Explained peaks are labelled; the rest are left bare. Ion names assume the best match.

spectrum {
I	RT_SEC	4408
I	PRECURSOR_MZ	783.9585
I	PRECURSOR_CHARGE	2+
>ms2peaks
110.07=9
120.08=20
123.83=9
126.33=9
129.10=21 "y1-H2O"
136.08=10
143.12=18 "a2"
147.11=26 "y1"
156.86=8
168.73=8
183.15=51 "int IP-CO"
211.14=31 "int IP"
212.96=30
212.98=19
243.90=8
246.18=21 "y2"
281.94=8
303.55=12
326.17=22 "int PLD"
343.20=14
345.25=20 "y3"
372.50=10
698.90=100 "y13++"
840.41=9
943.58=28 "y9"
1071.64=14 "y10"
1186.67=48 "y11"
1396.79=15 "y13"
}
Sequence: GIPLDQGSELLVVVK - 99%
PTMs: none | Chemical formula: C71H123N17O22 | Explained intensity: 69% | Backbone bonds with an ion: 7 of 14 | From protein: Dysferlin (DYSF, A6QQP7) | Order not shown by the fragments: G1-I2, P3-L4, G7-V12

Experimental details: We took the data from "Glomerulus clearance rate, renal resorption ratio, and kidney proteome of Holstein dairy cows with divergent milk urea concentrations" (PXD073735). The sample was prepared from Bos taurus. Recorded for this sample: strain: German Holstein; material: kidney cortex and medulla; medium: total mixed ration, 15% crude protein. The protease used was trypsin. Data were collected on Q Exactive HF.